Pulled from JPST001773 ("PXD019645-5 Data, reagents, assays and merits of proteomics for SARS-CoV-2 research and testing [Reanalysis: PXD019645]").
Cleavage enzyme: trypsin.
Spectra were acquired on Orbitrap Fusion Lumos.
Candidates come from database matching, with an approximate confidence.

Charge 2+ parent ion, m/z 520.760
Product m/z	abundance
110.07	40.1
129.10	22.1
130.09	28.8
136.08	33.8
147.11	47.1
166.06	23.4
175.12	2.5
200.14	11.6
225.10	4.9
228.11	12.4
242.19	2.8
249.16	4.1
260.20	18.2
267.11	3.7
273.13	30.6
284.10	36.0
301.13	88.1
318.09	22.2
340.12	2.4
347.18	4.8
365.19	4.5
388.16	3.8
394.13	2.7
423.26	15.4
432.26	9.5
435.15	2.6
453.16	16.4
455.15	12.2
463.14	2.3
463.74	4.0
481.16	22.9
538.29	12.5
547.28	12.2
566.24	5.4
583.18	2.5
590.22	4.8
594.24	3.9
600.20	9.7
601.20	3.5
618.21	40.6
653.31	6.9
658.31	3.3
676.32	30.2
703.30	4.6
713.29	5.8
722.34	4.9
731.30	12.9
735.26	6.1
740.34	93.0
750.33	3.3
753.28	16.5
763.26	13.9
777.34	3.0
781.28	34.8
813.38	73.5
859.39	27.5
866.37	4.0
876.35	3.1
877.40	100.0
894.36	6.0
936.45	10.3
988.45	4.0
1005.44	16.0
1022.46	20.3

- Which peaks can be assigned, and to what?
  175.12 y1 | 432.26 y4 | 547.28 y5 | 676.32 y6 | 813.38 y7 | 463.74 y8++ | 365.19 b3 | 722.34 b6 | 658.31 y6-H2O | 347.18 b3-H2O | 200.14 a2 | 110.07 imm H

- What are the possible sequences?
  NLHEDLSGR, 0.99